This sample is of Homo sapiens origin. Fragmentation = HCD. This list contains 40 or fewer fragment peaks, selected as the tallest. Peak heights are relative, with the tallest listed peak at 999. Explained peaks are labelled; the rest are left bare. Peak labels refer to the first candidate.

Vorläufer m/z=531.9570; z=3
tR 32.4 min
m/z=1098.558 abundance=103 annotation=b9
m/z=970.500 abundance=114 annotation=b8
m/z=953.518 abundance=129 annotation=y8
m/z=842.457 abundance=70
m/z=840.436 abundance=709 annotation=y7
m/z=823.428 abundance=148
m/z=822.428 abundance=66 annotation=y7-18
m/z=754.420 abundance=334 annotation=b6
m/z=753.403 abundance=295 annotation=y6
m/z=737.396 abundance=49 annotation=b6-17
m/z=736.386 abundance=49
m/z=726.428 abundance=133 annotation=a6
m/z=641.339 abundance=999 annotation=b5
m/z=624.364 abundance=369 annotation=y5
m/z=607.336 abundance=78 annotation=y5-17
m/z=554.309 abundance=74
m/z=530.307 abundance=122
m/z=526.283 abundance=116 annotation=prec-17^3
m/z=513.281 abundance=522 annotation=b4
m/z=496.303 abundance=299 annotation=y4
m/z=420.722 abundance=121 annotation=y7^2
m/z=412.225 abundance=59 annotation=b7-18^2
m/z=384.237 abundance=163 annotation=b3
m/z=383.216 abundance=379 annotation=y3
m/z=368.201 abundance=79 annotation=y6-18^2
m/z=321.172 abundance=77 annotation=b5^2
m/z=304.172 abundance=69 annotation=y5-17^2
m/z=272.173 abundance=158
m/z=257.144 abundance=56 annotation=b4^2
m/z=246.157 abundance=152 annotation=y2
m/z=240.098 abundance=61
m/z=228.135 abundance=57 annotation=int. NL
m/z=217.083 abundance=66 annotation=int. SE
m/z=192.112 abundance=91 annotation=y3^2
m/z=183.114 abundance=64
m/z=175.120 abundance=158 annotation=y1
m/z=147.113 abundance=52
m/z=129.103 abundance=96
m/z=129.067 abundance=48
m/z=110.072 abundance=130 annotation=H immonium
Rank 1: RNLEQISEQIHAR, 0.99
Modified residues: none; Elemental formula: C66H112N24O22; Monoisotopic mass: 1592.8383 Da; Intensity explained: 86%; Protein match: SH3 domain-binding protein 5-like (SH3BP5L, Q7L8J4); Location: 262-274; Protein's organism: Homo sapiens; Neutral mass: 1592.849 Da; Residues whose order the peaks leave open: R1-L3